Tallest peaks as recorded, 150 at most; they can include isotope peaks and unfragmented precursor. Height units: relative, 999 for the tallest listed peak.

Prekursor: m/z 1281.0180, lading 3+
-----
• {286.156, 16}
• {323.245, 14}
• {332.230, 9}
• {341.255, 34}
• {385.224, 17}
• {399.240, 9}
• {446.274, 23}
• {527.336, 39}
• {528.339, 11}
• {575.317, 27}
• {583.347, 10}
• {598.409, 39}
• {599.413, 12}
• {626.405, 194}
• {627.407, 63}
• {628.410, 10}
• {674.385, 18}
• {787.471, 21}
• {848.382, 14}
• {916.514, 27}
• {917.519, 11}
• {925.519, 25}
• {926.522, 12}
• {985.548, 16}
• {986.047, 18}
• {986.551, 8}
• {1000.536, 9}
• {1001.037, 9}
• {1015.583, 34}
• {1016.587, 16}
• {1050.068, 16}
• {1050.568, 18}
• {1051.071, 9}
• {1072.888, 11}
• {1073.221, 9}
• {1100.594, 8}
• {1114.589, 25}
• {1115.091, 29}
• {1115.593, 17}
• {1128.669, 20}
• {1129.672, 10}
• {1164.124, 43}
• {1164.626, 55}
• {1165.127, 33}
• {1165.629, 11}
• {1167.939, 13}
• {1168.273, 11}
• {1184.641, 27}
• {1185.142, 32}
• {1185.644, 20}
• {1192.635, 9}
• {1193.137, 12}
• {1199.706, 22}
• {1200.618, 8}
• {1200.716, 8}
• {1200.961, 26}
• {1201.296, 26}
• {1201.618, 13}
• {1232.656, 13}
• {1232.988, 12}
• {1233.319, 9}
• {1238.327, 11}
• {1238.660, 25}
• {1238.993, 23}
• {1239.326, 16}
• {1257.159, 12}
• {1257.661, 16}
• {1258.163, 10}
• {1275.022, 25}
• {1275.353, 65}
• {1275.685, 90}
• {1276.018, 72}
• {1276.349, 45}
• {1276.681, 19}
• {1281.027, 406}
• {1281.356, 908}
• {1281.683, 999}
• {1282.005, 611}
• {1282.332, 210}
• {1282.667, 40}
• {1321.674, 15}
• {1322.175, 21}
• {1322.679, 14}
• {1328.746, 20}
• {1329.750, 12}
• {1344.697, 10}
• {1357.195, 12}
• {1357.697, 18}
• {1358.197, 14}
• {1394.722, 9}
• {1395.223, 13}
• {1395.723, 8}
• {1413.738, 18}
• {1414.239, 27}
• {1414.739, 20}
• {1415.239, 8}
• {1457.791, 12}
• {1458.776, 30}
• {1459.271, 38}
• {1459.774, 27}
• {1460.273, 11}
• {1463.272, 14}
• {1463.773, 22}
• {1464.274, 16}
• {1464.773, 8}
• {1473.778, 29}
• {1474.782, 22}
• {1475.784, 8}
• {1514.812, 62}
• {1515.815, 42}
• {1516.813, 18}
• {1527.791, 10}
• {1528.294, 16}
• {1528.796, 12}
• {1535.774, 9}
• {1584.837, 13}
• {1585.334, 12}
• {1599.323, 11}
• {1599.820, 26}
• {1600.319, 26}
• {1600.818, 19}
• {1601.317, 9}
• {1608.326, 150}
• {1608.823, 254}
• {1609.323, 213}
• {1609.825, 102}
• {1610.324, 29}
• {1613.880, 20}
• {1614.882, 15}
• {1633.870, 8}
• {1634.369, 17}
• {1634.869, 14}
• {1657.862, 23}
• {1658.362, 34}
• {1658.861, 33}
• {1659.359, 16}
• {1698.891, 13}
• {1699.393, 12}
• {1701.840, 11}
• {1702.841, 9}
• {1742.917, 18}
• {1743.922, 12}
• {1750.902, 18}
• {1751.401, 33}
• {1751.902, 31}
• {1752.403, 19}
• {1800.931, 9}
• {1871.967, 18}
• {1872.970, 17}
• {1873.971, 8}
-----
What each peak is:
286.156 int. VW
323.245 b3-H2O
332.230 y3
341.255 b3
385.224 int. VWV
399.240 int. LVW
446.274 y4
527.336 b4
528.339 b4 iso1
575.317 y5
598.409 a5
599.413 a5 iso1
626.405 b5
627.407 b5 iso1
628.410 b5 iso2
674.385 y6
787.471 y7
916.514 y8
917.519 y8 iso1
925.519 b8
926.522 b8 iso1
985.548 b18^2+
986.047 b18^2+ iso1
986.551 b18^2+ iso2
1000.536 y18^2+
1001.037 y18^2+ iso1
1015.583 y9
1016.587 y9 iso1
1050.068 b19^2+
1050.568 b19^2+ iso1
1051.071 b19^2+ iso2
1100.594 y20^2+
1114.589 b20^2+
1115.091 b20^2+ iso1
1115.593 b20^2+ iso2
1128.669 y10
1129.672 y10 iso1
1164.124 b21^2+
1164.626 b21^2+ iso1
1165.127 b21^2+ iso2
1165.629 b21^2+ iso3
1184.641 y22^2+
1185.142 y22^2+ iso1
1185.644 y22^2+ iso2
1192.635 b22^2+
1193.137 b22^2+ iso1
1199.706 y11
1200.618 y33^3+
1200.716 y11 iso1
1200.961 y33^3+ iso1
1201.296 y33^3+ iso2
1238.327 y34^3+
1238.660 y34^3+ iso1
1238.993 y34^3+ iso2
1239.326 y34^3+ iso3
1257.159 b23^2+
1257.661 b23^2+ iso1
1258.163 b23^2+ iso2
1275.022 precursor-H2O^3+
1275.353 precursor-NH3^3+
1275.685 precursor-NH3^3+ iso1
1276.018 precursor-NH3^3+ iso2
1276.349 precursor-NH3^3+ iso3
1281.027 precursor^3+
1281.356 precursor^3+ iso1
1281.683 precursor^3+ iso2
1321.674 b24^2+
1322.175 b24^2+ iso1
1322.679 b24^2+ iso2
1328.746 y12
1329.750 y12 iso1
1357.195 b25^2+
1357.697 b25^2+ iso1
1358.197 b25^2+ iso2
1394.722 y26^2+
1395.223 y26^2+ iso1
1395.723 y26^2+ iso2
1413.738 b26^2+
1414.239 b26^2+ iso1
1414.739 b26^2+ iso2
1415.239 b26^2+ iso3
1457.791 y13
1458.776 y27^2+
1459.271 y27^2+ iso1
1459.774 y27^2+ iso2
1460.273 y27^2+ iso3
1463.272 b27^2+
1463.773 b27^2+ iso1
1464.274 b27^2+ iso2
1464.773 b27^2+ iso3
1473.778 b13
1474.782 b13 iso1
1475.784 b13 iso2
1514.812 y14
1515.815 y14 iso1
1516.813 y14 iso2
1527.791 b28^2+
1528.294 b28^2+ iso1
1528.796 b28^2+ iso2
1599.323 y30-H2O^2+
1599.820 y30-NH3^2+
1600.319 y30-NH3^2+ iso1
1600.818 y30-NH3^2+ iso2
1601.317 y30-NH3^2+ iso3
1608.326 y30^2+
1608.823 y30^2+ iso1
1609.323 y30^2+ iso2
1609.825 y30^2+ iso3
1613.880 y15
1614.882 y15 iso1
1633.870 b30^2+
1634.369 b30^2+ iso1
1634.869 b30^2+ iso2
1657.862 y31^2+
1658.362 y31^2+ iso1
1658.861 y31^2+ iso2
1659.359 y31^2+ iso3
1742.917 y16
1743.922 y16 iso1
1750.902 y32^2+
1751.401 y32^2+ iso1
1751.902 y32^2+ iso2
1752.403 y32^2+ iso3
1871.967 y17
1872.970 y17 iso1
1873.971 y17 iso2
Candidate: KLVWVPSDKSGFEPASLKEEVGEEAIVELVENGKK
Estimated confidence: very strong
Formula: C173H278N42O56 | Error: +3.2 ppm | Backbone bonds with an ion: 25 of 34 | Species: Homo sapiens

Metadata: The material is from Homo sapiens. Sample details: strain: HEK293T; material: cells; treatment: control immunoprecipitation. Protein cleavage by trypsin. Ion dissociation was performed by HCD.